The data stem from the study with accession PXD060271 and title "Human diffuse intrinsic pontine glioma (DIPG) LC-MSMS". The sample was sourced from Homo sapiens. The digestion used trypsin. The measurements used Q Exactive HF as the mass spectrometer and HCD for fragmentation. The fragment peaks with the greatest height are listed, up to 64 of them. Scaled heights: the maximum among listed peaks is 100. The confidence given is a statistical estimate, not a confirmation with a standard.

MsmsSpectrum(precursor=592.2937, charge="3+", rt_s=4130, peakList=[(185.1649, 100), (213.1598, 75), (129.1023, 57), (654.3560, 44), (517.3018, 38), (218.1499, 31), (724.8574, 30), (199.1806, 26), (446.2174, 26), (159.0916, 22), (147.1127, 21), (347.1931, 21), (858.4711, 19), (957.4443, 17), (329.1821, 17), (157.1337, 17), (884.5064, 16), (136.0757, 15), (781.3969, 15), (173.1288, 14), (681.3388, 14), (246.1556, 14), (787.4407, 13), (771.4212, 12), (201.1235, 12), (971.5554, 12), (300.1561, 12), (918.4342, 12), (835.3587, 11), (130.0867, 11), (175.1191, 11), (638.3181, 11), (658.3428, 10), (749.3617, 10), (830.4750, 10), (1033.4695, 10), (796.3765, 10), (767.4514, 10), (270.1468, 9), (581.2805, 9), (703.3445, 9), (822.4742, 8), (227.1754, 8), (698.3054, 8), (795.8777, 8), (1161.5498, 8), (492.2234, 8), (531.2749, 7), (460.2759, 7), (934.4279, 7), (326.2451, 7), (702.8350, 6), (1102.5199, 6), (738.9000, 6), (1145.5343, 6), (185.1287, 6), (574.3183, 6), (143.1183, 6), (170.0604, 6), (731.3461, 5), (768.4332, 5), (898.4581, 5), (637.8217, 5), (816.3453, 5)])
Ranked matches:
1. ALWEIEVVHHDPC(pam)R (highly likely, 90%)
Modifications: propionamide on C13
Molecular formula: C79H119N23O22S
Calculated monoisotopic mass: 1773.8621 Da
Mass error: -1.6 ppm
Intensity explained: 14%
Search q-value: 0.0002
From protein: Inositol 1,4,5-trisphosphate-gated calcium channel ITPR2 (ITPR2, Q14571)
Residues: 280-293
Organism: Homo sapiens
Measured neutral mass: 1773.859 Da
Peak identities:
ion	m/z
y3+	446.2174
imm(W)	159.0916
a2+	157.1337
y6+	835.3587
y1+	175.1191
y10++	638.3181
y12++ isotope	796.3765
y5+	698.3054
y12++	795.8777
y7+	934.4279
y11++	702.8350
b2+	185.1287